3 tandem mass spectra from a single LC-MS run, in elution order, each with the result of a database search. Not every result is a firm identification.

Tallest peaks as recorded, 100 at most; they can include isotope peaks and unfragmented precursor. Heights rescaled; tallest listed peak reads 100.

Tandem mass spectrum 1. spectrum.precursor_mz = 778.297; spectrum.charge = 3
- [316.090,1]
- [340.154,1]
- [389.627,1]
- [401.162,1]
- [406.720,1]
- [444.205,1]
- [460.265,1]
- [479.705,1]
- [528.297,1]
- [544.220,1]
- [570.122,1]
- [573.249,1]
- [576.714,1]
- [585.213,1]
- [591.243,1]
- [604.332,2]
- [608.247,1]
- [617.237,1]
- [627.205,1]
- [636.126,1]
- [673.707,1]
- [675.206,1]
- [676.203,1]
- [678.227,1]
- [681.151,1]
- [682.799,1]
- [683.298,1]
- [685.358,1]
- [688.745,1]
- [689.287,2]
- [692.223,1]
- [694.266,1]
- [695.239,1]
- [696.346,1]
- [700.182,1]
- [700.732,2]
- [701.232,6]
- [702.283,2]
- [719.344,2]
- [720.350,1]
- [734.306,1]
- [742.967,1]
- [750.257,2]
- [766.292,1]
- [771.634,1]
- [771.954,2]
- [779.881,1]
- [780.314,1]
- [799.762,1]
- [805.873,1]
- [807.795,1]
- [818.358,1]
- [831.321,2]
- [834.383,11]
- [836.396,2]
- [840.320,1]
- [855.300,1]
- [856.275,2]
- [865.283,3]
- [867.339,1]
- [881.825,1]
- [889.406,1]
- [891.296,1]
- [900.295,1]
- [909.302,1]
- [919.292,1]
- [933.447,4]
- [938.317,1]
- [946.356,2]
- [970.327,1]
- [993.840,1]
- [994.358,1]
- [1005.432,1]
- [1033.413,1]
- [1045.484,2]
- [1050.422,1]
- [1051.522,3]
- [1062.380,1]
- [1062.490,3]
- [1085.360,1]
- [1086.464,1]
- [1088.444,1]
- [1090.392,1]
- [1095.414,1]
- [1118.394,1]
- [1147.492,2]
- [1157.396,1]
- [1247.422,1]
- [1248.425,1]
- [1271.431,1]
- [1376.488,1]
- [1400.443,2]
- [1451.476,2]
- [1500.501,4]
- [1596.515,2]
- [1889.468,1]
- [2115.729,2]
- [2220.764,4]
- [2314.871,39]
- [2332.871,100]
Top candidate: KADEEEEDDGEEVDDSGLEAK plus an aluminium ion in place of three protons (+23.958 Da), site not determined (tentative, 40%)
Assigned peaks:
b4 444.205
y4 460.265
b5 573.249
y6 604.332
b11-18(2+) 627.205
b12-17(2+) 692.223
y13(2+) 694.266
b12(2+) 700.732
b6 702.283
y7 719.344
y7+i 720.350
b13(2+) 750.257
b14(2+) 807.795
b7 831.321
y8 834.383
b15-18(2+) 856.275
b15(2+) 865.283
b16-17(2+) 900.295
y9 933.447
b8 946.356
b18(2+) 993.840
y10-17 1045.484
y10 1062.490
b9 1085.360
b11 1271.431
b12 1400.443
b14-18 1596.515
b19 2115.729
parent 2332.871

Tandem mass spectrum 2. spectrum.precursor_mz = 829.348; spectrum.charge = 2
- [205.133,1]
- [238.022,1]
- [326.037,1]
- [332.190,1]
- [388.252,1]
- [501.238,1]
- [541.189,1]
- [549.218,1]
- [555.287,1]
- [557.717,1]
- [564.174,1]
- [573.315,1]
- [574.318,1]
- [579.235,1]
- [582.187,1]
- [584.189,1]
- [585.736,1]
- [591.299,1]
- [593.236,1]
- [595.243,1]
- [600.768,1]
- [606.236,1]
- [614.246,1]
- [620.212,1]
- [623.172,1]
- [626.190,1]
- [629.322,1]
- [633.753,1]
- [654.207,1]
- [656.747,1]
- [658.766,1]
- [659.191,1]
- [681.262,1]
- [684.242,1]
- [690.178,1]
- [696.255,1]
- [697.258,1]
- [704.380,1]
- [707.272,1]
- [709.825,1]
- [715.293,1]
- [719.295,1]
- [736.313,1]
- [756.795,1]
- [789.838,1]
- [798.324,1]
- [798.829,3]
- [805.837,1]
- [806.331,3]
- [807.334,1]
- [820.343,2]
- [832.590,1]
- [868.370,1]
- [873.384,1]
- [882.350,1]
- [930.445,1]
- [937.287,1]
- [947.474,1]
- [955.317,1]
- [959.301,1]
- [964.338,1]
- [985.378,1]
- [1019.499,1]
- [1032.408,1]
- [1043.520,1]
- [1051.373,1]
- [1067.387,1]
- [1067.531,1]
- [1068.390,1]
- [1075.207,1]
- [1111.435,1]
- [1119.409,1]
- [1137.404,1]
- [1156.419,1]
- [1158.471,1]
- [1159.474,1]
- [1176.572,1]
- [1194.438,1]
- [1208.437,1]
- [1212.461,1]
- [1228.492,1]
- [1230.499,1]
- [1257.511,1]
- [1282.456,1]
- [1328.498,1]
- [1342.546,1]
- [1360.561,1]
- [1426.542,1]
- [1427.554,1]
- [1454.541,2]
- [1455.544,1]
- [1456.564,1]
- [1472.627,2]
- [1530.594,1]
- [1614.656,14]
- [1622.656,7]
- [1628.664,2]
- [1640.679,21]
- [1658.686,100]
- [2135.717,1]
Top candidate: unknown

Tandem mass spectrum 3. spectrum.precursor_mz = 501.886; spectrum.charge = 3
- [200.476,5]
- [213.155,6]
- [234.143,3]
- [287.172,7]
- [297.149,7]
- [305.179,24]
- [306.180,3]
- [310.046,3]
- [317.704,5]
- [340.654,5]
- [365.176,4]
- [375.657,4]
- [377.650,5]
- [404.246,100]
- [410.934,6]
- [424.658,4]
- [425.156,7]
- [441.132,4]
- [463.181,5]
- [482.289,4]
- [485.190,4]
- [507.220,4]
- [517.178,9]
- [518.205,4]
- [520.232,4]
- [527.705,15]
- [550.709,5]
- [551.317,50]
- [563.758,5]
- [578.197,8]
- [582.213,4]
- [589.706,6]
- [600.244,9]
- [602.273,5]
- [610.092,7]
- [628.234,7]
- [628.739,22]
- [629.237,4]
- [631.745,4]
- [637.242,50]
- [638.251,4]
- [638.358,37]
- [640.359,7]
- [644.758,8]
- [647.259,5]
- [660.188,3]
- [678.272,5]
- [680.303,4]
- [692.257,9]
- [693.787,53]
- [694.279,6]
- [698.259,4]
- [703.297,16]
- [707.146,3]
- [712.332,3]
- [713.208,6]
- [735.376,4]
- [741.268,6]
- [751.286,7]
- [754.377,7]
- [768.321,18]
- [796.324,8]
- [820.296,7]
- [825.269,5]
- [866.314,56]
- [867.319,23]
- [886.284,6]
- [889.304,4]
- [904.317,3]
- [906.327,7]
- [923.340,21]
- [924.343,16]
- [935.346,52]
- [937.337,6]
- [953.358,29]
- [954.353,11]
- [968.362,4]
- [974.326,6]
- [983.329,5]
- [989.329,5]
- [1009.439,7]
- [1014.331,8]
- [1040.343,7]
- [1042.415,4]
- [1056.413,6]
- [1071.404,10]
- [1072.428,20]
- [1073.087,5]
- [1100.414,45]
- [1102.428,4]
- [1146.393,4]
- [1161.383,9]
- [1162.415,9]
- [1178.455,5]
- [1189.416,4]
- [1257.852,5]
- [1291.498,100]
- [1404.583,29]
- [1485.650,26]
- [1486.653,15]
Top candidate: VILQEDDSFVASK, carrying an iron(III) ion in place of three protons (+52.911 Da) at an undetermined site (good, 90%)
Assigned peaks:
y2 234.143
y3-18 287.172
y3 305.179
y3+i 306.180
y4 404.246
y9-17(2+) 517.178
y5 551.317
y10(2+) 589.706
y11-18(2+) 637.242
y6 638.358
y12-18(2+) 693.787
y12-17(2+) 694.279
y7-18 735.376
b6 751.286
b7 866.314
b7+i 867.319
b8-18 935.346
b8 953.358
b8+i 954.353
b9 1100.414
y10-17 1161.383
y11 1291.498
y12 1404.583

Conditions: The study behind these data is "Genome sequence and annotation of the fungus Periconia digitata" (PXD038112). Taxonomy: Periconia digitata. Conditions of this sample: strain: Y3 (CNCM I-4278); material: mycelium. Proteins were proteolysed with trypsin. The spectra were recorded on timsTOF Pro.